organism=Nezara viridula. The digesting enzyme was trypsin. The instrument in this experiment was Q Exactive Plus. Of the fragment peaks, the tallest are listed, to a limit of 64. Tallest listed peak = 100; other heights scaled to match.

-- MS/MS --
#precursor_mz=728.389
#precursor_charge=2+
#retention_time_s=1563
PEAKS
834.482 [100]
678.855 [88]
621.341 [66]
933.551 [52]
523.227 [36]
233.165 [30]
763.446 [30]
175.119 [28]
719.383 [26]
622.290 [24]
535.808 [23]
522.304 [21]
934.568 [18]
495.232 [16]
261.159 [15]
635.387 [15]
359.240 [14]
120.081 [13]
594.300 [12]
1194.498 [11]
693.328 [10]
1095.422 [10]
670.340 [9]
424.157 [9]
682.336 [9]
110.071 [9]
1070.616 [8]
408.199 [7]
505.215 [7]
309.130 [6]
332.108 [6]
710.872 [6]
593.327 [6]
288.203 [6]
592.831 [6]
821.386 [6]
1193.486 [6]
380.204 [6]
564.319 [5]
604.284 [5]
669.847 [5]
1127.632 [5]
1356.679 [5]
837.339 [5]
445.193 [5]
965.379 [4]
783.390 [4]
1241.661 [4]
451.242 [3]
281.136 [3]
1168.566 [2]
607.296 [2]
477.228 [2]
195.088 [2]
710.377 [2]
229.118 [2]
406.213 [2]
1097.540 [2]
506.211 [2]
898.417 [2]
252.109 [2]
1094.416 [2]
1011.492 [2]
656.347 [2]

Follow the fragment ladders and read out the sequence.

Neutral mass 1454.763 Da (precursor m/z 728.389, 2+).

y series read C-terminus first; origin at water plus a proton (19.018):
y1 175.119: +156.101 = R
y2 288.203: +113.084 = L/I
y3 359.240: +71.037 = A
y4 522.304: +163.064 = Y
y5 635.387: +113.083 = L/I
y6 763.446: +128.059 = Q
y7 834.482: +71.036 = A
y8 933.551: +99.069 = V
y9 1070.616: +137.065 = H
y10 1127.632: +57.016 = G
y(n) 1241.661: +114.029 = perhaps N, or G + G
Between the last y ion and the whole peptide (MH+): 214.11 = possibly D + V (order not shown)

b ladder from the N-terminus, baseline proton = 1.007:
b(n) 523.227: +522.220 = a stretch that the mass alone does not identify
b(n) 622.290: +99.063 = V
b(n) 693.328: +71.038 = A
b(n) 821.386: +128.058 = Q
b(n) 1097.540: +276.154 = possibly L/I + Y (order not shown)
b(n) 1168.566: +71.026 = A
The whole peptide (MH+ - H2O) lies 269.19 above the last b ion, matching possibly L/I + R (order not shown)

These singly charged ions give only part of the sequence: [gap 214.11][gap 114.029]GHVAQLYALR. Read L as L or I.

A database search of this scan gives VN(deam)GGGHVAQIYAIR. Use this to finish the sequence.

VN(deam) accounts for the 214.11 gap (calc. 214.095).
GG accounts for the 114.029 gap (calc. 114.043).
Calculated mass 1454.763 Da; observed 1454.763 Da.

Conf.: 99%
Annotation: Imm-H 110.071 | y1 175.119 | int. GH 195.088 | int. GGH 252.109 | y2 288.203 | int. GGGH 309.130 | y3 359.240 | a6 495.232 | b6-H2O 505.215 | y4 522.304 | b6 523.227 | y9^2 535.808 | y10^2 564.319 | y11^2 592.831 | y11^2 M+1 593.327 | a7 594.300 | b7-H2O 604.284 | y12^2 621.341 | b7 622.290 | y5 635.387 | y13-NH3^2 670.340 | y13^2 678.855 | b8 693.328 | parent-H2O^2 719.383 | y6 763.446 | b9 821.386 | y7 834.482 | y8 933.551 | y9 1070.616 | b11 1097.540 | y10 1127.632 | b12 1168.566 | y12 1241.661